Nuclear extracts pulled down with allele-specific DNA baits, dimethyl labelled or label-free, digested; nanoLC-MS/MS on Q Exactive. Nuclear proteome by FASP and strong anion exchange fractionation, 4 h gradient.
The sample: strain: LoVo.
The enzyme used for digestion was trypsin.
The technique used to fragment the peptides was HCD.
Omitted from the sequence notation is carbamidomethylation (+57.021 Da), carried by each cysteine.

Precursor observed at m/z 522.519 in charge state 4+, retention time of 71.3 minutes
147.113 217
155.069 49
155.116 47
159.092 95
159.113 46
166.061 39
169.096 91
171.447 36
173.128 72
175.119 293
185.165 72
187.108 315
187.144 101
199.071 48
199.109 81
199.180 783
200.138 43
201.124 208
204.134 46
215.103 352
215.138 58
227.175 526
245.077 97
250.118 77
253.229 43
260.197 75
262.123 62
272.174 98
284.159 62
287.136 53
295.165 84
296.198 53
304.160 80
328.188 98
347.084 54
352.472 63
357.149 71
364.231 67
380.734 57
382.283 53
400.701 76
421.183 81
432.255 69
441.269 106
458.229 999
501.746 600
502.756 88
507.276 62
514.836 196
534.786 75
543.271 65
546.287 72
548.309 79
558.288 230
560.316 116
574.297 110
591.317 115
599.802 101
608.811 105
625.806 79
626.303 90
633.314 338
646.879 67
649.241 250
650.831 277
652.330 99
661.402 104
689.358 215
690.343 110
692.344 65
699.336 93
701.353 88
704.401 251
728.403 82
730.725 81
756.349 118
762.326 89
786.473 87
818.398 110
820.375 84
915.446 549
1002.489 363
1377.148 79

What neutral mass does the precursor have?
Result 2086.047 Da; calc: (m/z − 1.00728) × 4.

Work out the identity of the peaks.
internal-LS-CO 173.128; y_1 175.119; internal-VD-CO 187.108; internal-TL-CO 187.144; a_2 199.180; internal-LS 201.124; internal-VD 215.103; internal-TL 215.138; b_2 227.175; internal-DE 245.077; y_2-NH3 287.136; y_2 304.160; internal-LVD 328.188; y_6-H2O^2 400.701; y_3 432.255; b_4 441.269; y_7^2 458.229; y_8^2 501.746; y_9^2 558.288; y_4 560.316; y_10-H2O^2 599.802; y_10^2 608.811; y_11^2 652.330; y_5 689.358; y_6 818.398; y_7 915.446; y_8 1002.489

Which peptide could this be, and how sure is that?
LLVDVDESTLSPEEQKER [0.99]

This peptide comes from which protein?
Splicing factor 3B subunit 1 (SF3B1, O75533), residues 478 to 495.